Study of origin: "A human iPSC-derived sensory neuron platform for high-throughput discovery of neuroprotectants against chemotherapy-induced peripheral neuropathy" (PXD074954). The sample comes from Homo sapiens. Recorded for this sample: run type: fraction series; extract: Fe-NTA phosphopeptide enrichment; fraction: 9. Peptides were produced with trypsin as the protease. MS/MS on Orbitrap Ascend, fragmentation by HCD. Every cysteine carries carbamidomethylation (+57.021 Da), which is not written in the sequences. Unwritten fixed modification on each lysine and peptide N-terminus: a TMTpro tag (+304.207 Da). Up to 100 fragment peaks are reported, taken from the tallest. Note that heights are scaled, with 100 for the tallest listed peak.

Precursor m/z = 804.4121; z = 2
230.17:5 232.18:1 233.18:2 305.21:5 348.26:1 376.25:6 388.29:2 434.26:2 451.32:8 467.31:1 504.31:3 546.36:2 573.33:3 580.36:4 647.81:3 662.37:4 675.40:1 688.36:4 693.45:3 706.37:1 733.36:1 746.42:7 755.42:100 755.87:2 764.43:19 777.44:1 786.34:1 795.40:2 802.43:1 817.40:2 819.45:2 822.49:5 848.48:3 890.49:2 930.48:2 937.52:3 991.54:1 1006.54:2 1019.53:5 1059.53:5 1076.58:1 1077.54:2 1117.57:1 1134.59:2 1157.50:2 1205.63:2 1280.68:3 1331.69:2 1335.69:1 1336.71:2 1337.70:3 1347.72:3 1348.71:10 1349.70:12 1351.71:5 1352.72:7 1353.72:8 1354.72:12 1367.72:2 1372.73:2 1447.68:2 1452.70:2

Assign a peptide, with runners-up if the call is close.
AQS[Phospho]DELEK, probability 0.99

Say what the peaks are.
305.21 = cleaved tag | 348.26 = a1 | 376.25 = b1 | 451.32 = y1 | 504.31 = b2 | 573.33 = b3-H3PO4 | 580.36 = y2 | 688.36 = b4-H3PO4 | 693.45 = y3 | 755.42 = precursor-H3PO4++ | 786.34 = b4 | 795.40 = precursor-H2O++ | 817.40 = b5-H3PO4 | 822.49 = y4 | 930.48 = b6-H3PO4 | 937.52 = y5 | 1006.54 = y6-H3PO4 | 1059.53 = b7-H3PO4 | 1134.59 = y7-H3PO4 | 1157.50 = b7

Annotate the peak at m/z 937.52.
m/z 937.52 represents y5, namely the last 5 residues (DELEK), charge 1+.

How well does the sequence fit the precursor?
The calculated m/z comes out at 804.4123, for an error of -0.3 ppm.